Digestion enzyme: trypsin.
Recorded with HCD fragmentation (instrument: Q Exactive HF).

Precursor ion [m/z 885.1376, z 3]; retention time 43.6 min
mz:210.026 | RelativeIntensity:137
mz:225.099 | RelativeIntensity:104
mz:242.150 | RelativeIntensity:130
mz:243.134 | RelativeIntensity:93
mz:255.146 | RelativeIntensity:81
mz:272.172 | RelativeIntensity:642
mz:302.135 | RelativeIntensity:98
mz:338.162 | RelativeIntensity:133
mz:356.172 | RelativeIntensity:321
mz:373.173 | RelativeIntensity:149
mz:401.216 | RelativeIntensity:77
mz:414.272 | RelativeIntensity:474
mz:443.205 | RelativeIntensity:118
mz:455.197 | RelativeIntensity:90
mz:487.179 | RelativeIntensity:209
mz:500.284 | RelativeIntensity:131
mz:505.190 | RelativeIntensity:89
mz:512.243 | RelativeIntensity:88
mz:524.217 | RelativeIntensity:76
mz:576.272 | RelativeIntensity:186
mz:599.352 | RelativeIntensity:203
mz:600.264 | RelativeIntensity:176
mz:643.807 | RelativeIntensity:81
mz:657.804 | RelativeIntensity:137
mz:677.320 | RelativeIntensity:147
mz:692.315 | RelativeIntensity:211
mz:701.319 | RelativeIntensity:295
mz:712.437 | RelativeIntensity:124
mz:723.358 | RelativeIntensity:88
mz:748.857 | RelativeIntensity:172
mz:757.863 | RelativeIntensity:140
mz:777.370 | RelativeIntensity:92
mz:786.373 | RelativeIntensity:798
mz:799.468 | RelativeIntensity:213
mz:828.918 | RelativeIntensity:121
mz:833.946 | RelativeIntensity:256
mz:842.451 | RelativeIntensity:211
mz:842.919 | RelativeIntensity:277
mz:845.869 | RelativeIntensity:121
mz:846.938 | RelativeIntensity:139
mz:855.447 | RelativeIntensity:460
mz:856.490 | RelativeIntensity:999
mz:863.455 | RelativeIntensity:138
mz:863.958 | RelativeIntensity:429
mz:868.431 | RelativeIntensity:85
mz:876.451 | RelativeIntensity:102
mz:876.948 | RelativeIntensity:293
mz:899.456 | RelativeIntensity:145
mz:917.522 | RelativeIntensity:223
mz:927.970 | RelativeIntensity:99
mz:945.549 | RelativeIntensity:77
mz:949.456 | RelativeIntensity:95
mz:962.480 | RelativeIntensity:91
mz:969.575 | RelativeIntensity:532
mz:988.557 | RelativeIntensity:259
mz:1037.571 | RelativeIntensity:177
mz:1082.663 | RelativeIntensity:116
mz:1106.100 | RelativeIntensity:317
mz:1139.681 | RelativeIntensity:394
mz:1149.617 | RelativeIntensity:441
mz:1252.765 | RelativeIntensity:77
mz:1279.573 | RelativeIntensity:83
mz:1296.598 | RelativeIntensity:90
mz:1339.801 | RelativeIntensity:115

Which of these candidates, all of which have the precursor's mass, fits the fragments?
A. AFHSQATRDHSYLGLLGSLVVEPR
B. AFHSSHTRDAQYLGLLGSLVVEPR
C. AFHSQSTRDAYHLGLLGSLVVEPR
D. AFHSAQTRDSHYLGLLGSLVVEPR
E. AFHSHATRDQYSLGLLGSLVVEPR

AFHSHATRDQYSLGLLGSLVVEPR, choice E. The b and y ion matches total 22 for A, 21 for B, 21 for C, 21 for D and 26 for E.

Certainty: almost certain, 99%
Annotated peaks: 272.172 [y2] | 401.216 [y3] | 500.284 [y4] | 599.352 [y5] | 712.437 [y6] | 799.468 [y7] | 856.490 [y8] | 969.575 [y9] | 1082.663 [y10] | 1139.681 [y11] | 1252.765 [y12] | 1339.801 [y13] | 1037.571 [y19(2+)] | 1106.100 [y20(2+)] | 1149.617 [y21(2+)] | 356.172 [b3] | 443.205 [b4] | 512.243 [b9(2+)] | 576.272 [b10(2+)] | 657.804 [b11(2+)] | 701.319 [b12(2+)] | 757.863 [b13(2+)] | 786.373 [b14(2+)] | 842.919 [b15(2+)] | 899.456 [b16(2+)] | 927.970 [b17(2+)] | 255.146 [y2-NH3] | 338.162 [b3-H2O] | 1296.598 [b11-H2O] | 692.315 [b12-H2O(2+)] | 748.857 [b13-H2O(2+)] | 777.370 [b14-H2O(2+)] | 962.480 [b18-H2O(2+)] | 225.099 [int(HS)]